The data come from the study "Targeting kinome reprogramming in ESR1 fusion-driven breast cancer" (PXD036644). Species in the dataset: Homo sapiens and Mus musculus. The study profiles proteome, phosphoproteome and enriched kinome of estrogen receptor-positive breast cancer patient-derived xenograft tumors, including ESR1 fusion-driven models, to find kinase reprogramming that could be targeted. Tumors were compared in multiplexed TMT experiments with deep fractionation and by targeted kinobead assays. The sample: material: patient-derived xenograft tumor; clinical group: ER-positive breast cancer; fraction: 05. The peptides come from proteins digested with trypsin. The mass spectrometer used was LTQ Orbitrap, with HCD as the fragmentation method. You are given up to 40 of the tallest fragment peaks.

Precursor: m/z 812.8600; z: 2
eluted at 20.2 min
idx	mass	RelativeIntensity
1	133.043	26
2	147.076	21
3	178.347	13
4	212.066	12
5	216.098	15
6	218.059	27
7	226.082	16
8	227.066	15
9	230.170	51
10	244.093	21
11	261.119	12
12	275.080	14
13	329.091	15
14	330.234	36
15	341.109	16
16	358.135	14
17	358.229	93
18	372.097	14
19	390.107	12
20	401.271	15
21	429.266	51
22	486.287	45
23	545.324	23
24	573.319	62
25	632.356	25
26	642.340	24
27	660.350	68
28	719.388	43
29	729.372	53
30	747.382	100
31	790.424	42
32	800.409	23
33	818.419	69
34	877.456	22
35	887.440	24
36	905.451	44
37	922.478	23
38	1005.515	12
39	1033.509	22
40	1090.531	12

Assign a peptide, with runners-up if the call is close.
[+229.1629]-QAGSSSASQGC[+57.0215]NNQ
Confidence: firm, 99%
Other possibilities: -

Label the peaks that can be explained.
747.382,b(6)+
358.229,b(1)+
818.419,b(7)+
660.350,b(5)+
573.319,b(4)+
729.372,b(6)-H2O+
429.266,b(2)+
230.170,intact tag
486.287,b(3)+
905.451,b(8)+
719.388,a(6)+
790.424,a(7)+
330.234,a(1)+
218.059,int(GC[+57.0215])
133.043,Imm-C(cam)
632.356,a(5)+
642.340,b(5)-H2O+
887.440,b(8)-H2O+
545.324,a(4)+
800.409,b(7)-H2O+
1033.509,b(9)+
877.456,a(8)+
147.076,y(1)+
244.093,y(2)-NH3+
216.098,int(SQ)
401.271,a(2)+
275.080,int(C[+57.0215]N)
358.135,y(3)-NH3+
261.119,y(2)+
1090.531,b(10)+
1005.515,a(9)+